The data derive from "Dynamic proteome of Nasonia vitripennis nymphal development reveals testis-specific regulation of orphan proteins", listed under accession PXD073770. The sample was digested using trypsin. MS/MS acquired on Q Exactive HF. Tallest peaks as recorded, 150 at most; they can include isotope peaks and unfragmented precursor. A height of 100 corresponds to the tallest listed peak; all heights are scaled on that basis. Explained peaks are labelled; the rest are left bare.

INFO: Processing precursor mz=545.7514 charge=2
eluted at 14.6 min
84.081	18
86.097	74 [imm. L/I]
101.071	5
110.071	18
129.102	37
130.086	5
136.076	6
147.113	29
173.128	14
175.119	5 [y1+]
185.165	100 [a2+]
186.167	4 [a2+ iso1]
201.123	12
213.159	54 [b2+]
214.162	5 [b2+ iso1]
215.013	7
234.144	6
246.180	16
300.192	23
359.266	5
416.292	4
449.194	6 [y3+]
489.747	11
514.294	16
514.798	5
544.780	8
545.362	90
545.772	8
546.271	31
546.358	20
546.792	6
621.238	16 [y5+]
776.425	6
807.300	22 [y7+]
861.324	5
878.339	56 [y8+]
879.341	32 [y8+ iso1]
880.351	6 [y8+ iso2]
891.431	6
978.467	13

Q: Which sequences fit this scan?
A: LVAGEGDNC[Carbamidomethyl]R (very strong, 99%)

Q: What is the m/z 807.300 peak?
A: The peak at m/z 807.300 comes from y7+, that is, the last 7 residues (GEGDNCR), charge 1+.

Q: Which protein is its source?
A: Chitin-binding type-2 domain-containing protein (100120933, A0A7M7QHH9), residues 58 to 67.

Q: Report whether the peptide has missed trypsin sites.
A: It has none.

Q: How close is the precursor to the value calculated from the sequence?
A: Computed m/z 545.7509, giving +0.9 ppm error.